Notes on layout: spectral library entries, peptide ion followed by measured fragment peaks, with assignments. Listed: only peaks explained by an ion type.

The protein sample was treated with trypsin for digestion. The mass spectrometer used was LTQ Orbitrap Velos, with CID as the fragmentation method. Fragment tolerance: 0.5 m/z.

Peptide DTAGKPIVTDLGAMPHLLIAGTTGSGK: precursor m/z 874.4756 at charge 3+
533.2:8 (y6-NH3)
607.3:9 (y7)
626.3:12 (y13++)
678.3:14 (y8)
679.4:5 (y8 isotope)
782.5:7 (b8)
791.5:9 (y9)
802.8:16 (y25+++ or b16++)
812.6:24 (y17++)
836.4:14 (y26+++)
904.5:11 (y10)
905.5:6 (y10 isotope)
916.4:11 (b18++)
920.7:6 (y19++)
970.2:7 (y20++)
972.7:13 (b19++)
998.5:11 (b10)
999.5:6 (b10 isotope)
1017.7:8 (y11)
1075.3:100 (y22++)
1166.3:9 (b24++)
1167.7:7 (y24++)
1251.7:27 (y13)
1252.7:17 (y13 isotope)
1370.7:8 (b14)
Probability correct: 90%

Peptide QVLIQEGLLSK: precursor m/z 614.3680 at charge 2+
347.3:2 (y3)
437.3:5 (b4-NH3)
444.3:2 (y8++)
500.9:4 (y9++)
517.4:4 (y5)
605.5:100 (p-H2O++)
646.4:8 (y6)
694.4:2 (b6-NH3)
757.5:3 (y7-NH3)
774.5:21 (y7)
775.5:4 (y7 isotope)
864.5:3 (b8-NH3)
887.6:6 (y8)
888.6:1 (y8 isotope)
994.7:1 (b9)
1000.7:9 (y9)
1001.7:2 (y9 isotope)
Probability correct: 99%

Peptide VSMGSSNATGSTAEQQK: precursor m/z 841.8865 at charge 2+
385.2:8 (y3-H2O)
386.2:9 (y3-NH3)
403.2:11 (y3)
514.2:7 (y4-H2O)
532.3:23 (y4)
603.3:23 (y5)
645.3:10 (b7-H2O)
663.3:9 (b7)
674.6:10 (y14-H2O++)
683.4:18 (y14++)
704.4:29 (y6)
705.4:7 (y6 isotope)
716.3:11 (b8-H2O)
734.4:18 (b8)
740.1:41 (y15-H2O++)
749.0:100 (y15++)
783.3:6 (y16-H2O++)
791.5:22 (y7)
792.3:26 (y16++)
817.3:23 (b9-H2O)
830.5:9 (y8-H2O)
832.9:8 (p-H2O++)
848.5:22 (y8)
849.5:9 (y8 isotope)
892.4:8 (b10)
931.5:11 (y9-H2O)
949.5:93 (y9)
950.5:26 (y9 isotope)
961.5:7 (b11-H2O)
1020.5:40 (y10)
1021.6:20 (y10 isotope)
1062.4:9 (b12-H2O)
1080.5:6 (b12)
1133.6:8 (b13-H2O)
1134.5:33 (y11)
1135.5:15 (y11 isotope)
1151.5:7 (b13)
1203.6:6 (y12-H2O)
1221.6:31 (y12)
1222.7:12 (y12 isotope)
1262.6:7 (b14-H2O)
1280.7:11 (b14)
1308.7:12 (y13)
1365.7:13 (y14)
1366.6:9 (y14 isotope)
1408.7:8 (b15)
Probability correct: 99%